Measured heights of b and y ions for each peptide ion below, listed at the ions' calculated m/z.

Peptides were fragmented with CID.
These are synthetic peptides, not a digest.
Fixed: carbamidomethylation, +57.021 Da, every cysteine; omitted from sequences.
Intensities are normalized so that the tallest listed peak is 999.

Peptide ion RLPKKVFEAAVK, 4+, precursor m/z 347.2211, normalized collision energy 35
[147.113, 330] y1
[159.113, 80] y3(2+)
[184.126, 20] b3(2+)
[194.631, 120] y4(2+)
[241.506, 10] b6(3+)
[246.181, 250] y2
[248.174, 50] b4(2+)
[259.153, 10] y5(2+)
[270.192, 519] b2
[290.529, 200] b7(3+)
[297.848, 30] y8(3+)
[312.221, 140] b5(2+)
[317.218, 739] y3
[332.687, 180] y6(2+)
[333.543, 470] b8(3+)
[357.222, 380] b9(3+)
[361.755, 120] b6(2+)
[367.245, 80] b3
[372.897, 150] y10(3+)
[380.901, 260] b10(3+)
[382.221, 90] y7(2+)
[388.255, 829] y4
[410.592, 30] y11(3+)
[413.924, 120] b11(3+)
[435.290, 210] b7(2+)
[446.269, 150] y8(2+)
[495.340, 90] b4
[499.811, 390] b8(2+)
[510.316, 80] y9(2+)
[517.298, 150] y5
[535.329, 260] b9(2+)
[558.842, 40] y10(2+)
[570.848, 999] b10(2+)
[620.382, 20] b11(2+)
[623.435, 20] b5
[664.366, 20] y6

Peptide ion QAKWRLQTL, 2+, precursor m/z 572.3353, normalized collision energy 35
[200.103, 52] b2
[233.150, 258] y2
[328.198, 52] b3
[361.208, 34] y3
[392.235, 52] b6(2+)
[456.264, 327] b7(2+)
[472.787, 861] y7(2+)
[474.292, 52] y4
[506.788, 740] b8(2+)
[508.306, 258] y8(2+)
[514.277, 999] b4
[630.393, 362] y5
[670.378, 34] b5
[783.462, 69] b6
[816.473, 758] y6
[911.521, 52] b7
[944.568, 465] y7

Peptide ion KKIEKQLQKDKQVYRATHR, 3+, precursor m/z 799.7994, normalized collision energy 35
[257.197, 23] b2
[370.281, 23] b3
[484.263, 23] y4
[499.324, 92] b4
[515.781, 23] y8(2+)
[562.861, 23] b9(2+)
[579.828, 999] y9(2+)
[627.419, 80] b5
[637.342, 69] y10(2+)
[701.389, 80] y11(2+)
[748.451, 34] b12(2+)
[755.477, 34] b6
[765.418, 138] y12(2+)
[821.960, 218] y13(2+)
[868.561, 69] b7
[885.990, 253] y14(2+)
[950.037, 597] y15(2+)
[957.568, 34] b15(2+)
[996.620, 57] b8
[1014.559, 574] y16(2+)
[1043.610, 23] b17(2+)
[1071.101, 804] y17(2+)
[1112.140, 540] b18(2+)
[1124.715, 34] b9
[1135.148, 172] y18(2+)
[1158.649, 80] y9
[1239.742, 218] b10

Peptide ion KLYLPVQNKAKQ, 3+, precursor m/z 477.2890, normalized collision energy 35
[147.076, 80] y1
[242.186, 40] b2
[275.171, 30] y2
[294.677, 30] y5(2+)
[308.197, 60] b5(2+)
[346.208, 60] y3
[357.731, 40] b6(2+)
[358.706, 40] y6(2+)
[405.250, 50] b3
[408.240, 20] y7(2+)
[456.767, 490] y8(2+)
[513.309, 160] y9(2+)
[518.334, 270] b4
[542.829, 30] b9(2+)
[578.348, 140] b10(2+)
[588.346, 200] y5
[594.840, 420] y10(2+)
[615.386, 80] b5
[642.395, 839] b11(2+)
[651.382, 999] y11(2+)
[714.455, 110] b6
[716.405, 130] y6
[815.473, 20] y7
[842.513, 20] b7
[912.526, 130] y8

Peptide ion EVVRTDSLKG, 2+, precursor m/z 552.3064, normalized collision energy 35
[204.134, 154] y2
[229.118, 51] b2
[317.218, 26] y3
[328.187, 26] b3
[388.717, 26] y7(2+)
[404.250, 269] y4
[438.251, 51] y8(2+)
[450.743, 13] b8(2+)
[484.288, 26] b4
[487.785, 154] y9(2+)
[514.790, 77] b9(2+)
[519.277, 51] y5
[585.336, 26] b5
[620.325, 26] y6
[700.362, 448] b6
[776.426, 38] y7
[787.394, 115] b7
[875.495, 64] y8
[900.479, 999] b8
[974.563, 13] y9

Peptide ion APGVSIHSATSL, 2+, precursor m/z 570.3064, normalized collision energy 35
[169.097, 40] b2
[219.134, 240] y2
[226.119, 140] b3
[308.158, 40] y6(2+)
[320.182, 140] y3
[325.187, 270] b4
[331.685, 30] b7(2+)
[364.701, 20] y7(2+)
[375.201, 130] b8(2+)
[391.219, 70] y4
[408.217, 120] y8(2+)
[410.719, 140] b9(2+)
[412.219, 100] b5
[457.751, 140] y9(2+)
[461.243, 500] b10(2+)
[478.251, 320] y5
[486.261, 430] y10(2+)
[504.759, 849] b11(2+)
[525.303, 509] b6
[534.788, 999] y11(2+)
[615.310, 350] y6
[662.362, 310] b7
[728.394, 220] y7
[749.394, 170] b8
[815.426, 869] y8
[820.431, 480] b9
[914.494, 100] y9
[921.479, 619] b10
[971.516, 410] y10
[1008.511, 130] b11
[1068.568, 10] y11

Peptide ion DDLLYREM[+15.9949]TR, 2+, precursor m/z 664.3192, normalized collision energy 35
[344.145, 40] b3
[423.202, 30] y3
[457.229, 20] b4
[492.750, 10] y7(2+)
[549.292, 999] y8(2+)
[552.245, 20] y4
[606.806, 519] y9(2+)
[620.293, 10] b5
[776.394, 20] b6
[905.436, 50] b7
[1052.472, 30] b8
[1153.519, 10] b9

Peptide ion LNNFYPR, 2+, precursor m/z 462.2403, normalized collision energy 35
[175.119, 300] y1
[228.134, 579] b2
[272.172, 649] y2
[291.655, 40] y4(2+)
[342.177, 230] b3
[348.677, 90] y5(2+)
[405.698, 819] y6(2+)
[435.235, 929] y3
[489.246, 290] b4
[582.303, 509] y4
[652.309, 170] b5
[696.346, 999] y5
[749.362, 150] b6
[810.389, 150] y6

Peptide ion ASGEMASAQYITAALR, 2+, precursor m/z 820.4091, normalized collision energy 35
[288.203, 110] y2
[345.140, 41] b4
[359.240, 246] y3
[430.277, 370] y4
[468.269, 27] y8(2+)
[476.181, 150] b5
[503.788, 14] y9(2+)
[531.325, 575] y5
[547.218, 205] b6
[582.822, 41] y11(2+)
[634.250, 137] b7
[644.409, 274] y6
[648.342, 68] y12(2+)
[705.287, 205] b8
[712.864, 55] y13(2+)
[741.375, 68] y14(2+)
[784.891, 96] y15(2+)
[807.472, 479] y7
[833.346, 96] b9
[935.531, 712] y8
[996.409, 137] b10
[1006.568, 547] y9
[1093.600, 999] y10
[1109.493, 315] b11
[1164.637, 493] y11
[1210.541, 753] b12
[1281.578, 534] b13
[1295.678, 178] y12
[1352.615, 260] b14
[1465.699, 55] b15

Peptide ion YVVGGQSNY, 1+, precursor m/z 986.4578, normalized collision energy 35
[362.207, 30] b3
[383.156, 50] y3
[419.229, 40] b4
[476.250, 60] b5
[511.215, 90] y4
[568.236, 80] y5
[604.309, 340] b6
[625.258, 390] y6
[691.341, 220] b7
[724.326, 999] y7
[805.384, 440] b8
[823.394, 70] y8

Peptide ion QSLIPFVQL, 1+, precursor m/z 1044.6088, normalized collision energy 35
[359.229, 20] y3
[442.266, 20] b4
[603.350, 999] y5
[686.387, 20] b6
[716.434, 70] y6
[785.456, 200] b7
[829.518, 30] y7
[913.514, 150] b8